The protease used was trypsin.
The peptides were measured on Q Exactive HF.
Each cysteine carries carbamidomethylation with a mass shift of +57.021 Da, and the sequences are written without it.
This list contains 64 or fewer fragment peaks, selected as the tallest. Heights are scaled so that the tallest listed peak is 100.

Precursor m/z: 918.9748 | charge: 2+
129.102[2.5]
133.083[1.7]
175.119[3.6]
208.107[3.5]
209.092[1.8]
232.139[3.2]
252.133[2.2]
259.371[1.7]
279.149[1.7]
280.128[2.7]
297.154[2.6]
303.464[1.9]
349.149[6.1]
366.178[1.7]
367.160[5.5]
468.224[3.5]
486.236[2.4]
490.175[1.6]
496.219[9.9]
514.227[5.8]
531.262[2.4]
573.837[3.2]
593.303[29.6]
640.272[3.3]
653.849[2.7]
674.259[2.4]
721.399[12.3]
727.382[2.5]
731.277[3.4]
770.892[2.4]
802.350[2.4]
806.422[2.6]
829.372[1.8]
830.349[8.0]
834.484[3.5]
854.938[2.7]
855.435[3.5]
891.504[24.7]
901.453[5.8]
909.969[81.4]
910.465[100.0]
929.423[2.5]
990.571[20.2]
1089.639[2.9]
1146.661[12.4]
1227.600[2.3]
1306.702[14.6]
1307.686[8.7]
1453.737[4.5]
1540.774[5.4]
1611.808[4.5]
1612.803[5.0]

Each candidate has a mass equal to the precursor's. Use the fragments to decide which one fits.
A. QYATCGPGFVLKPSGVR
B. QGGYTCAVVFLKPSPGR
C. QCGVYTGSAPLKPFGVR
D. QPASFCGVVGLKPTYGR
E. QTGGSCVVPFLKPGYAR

Answer: D

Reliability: 99%
Explained peaks:
mz,ion
175.12,y1
232.14,y2
593.30,y5
721.40,y6
834.48,y7
891.50,y8
990.57,y9
1089.64,y10
1146.66,y11
573.84,y11(2+)
1306.70,y12
653.85,y12(2+)
1453.74,y13
727.38,y13(2+)
1540.77,y14
770.89,y14(2+)
1611.81,y15
806.42,y15(2+)
854.94,y16(2+)
297.15,b3
531.26,b5
208.11,b2-H2O
209.09,b2-NH3
279.15,b3-H2O
280.13,b3-NH3
366.18,b4-H2O
367.16,b4-NH3
514.23,b5-NH3
674.26,b6-NH3
731.28,b7-NH3
829.37,b8-H2O
830.35,b8-NH3
929.42,b9-NH3
1227.60,b12-NH3
909.97,parent-H2O(2+)
910.47,parent-NH3(2+)
855.44,y16(2+) isotope
1612.80,y15 isotope